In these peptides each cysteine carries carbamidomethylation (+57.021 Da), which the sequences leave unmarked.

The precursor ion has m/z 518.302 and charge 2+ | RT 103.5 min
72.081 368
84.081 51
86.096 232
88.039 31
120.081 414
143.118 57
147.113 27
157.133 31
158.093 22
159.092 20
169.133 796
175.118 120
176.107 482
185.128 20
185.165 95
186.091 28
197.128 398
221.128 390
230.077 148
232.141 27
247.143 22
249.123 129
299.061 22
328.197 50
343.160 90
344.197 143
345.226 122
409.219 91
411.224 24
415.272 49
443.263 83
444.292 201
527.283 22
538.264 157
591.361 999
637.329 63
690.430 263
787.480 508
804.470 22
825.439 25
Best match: FTPVFVIGR (confidence 99%)
Modified residues: none; Share of listed intensity explained: 78%; Backbone bonds with an ion: 7 of 8; Protein's organism: Helicobacter pylori; Precursor neutral mass: 1034.589 Da; Peptide ends: one end was not made by the enzyme
Peak labels: immonium V = 72.081 | immonium L/I = 86.096 | immonium F = 120.081 | y(1)-NH3 = 158.093 | internal PV-CO = 169.133 | y(1) = 175.118 | internal PV = 197.128 | a(2) = 221.128 | y(2) = 232.141 | internal VF = 247.143 | b(2) = 249.123 | y(3)-NH3 = 328.197 | internal PVF = 344.197 | y(3) = 345.226 | internal PVFV = 443.263 | y(4) = 444.292 | y(5) = 591.361 | y(6) = 690.430 | y(7) = 787.480 | b(7) = 804.470

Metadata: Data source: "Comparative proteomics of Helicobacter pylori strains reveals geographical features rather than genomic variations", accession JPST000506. Conditions of this sample: organism: Helicobacter pylori. The sample was digested using trypsin.